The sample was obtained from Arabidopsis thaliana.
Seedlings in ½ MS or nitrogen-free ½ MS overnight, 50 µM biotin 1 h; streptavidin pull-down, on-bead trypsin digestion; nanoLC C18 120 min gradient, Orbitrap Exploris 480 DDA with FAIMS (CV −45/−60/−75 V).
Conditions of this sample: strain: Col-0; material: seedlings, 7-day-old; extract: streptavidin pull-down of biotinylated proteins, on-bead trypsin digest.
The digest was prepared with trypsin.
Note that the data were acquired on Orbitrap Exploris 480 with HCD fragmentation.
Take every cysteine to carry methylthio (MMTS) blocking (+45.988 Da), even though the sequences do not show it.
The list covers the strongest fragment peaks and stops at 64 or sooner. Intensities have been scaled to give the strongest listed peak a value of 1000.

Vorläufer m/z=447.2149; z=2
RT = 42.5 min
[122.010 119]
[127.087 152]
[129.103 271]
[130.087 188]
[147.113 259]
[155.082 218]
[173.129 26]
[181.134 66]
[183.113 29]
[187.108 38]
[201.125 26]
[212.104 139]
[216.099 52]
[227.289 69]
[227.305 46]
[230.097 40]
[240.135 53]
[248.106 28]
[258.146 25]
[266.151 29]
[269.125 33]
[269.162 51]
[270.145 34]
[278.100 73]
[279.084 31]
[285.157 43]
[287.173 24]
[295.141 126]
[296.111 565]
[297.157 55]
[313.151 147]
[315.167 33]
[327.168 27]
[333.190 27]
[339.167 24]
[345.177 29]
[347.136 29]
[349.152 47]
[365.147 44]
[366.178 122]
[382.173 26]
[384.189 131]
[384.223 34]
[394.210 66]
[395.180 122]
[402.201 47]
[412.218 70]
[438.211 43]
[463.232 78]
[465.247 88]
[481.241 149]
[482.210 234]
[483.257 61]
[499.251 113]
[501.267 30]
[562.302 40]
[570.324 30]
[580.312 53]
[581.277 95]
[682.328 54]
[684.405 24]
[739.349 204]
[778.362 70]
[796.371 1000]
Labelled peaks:
ion	m/z
y1	147.113
y2	296.111
y3	395.180
y4	482.210
y5	581.277
y6	682.328
y7	739.349
y8	796.371
b2	155.082
b3	212.104
b4	313.151
b5	412.218
b6	499.251
y1-H2O	129.103
y1-NH3	130.087
y2-H2O	278.100
y2-NH3	279.084
y8-H2O	778.362
b4-H2O	295.141
b5-H2O	394.210
b6-H2O	481.241
b7-H2O	580.312
a2	127.087
a4	285.157
a5	384.223
parent-H2O 2+	438.211
int(TV-CO)	173.129
int(TV-H2O)	183.113
int(VS)	187.108
int(TV)	201.125
int(GGT)	216.099
int(GTV-H2O)	240.135
int(GTV)	258.146
int(GGTV)	315.167
int(GTVS)	345.177
Proposed peptides: {"PGGTVSVCK": "99%"}
Formula: C36H64N10O12S2
Calculated monoisotopic mass: 892.4147 Da
Species: Arabidopsis thaliana
Order not fixed by the main ion series: none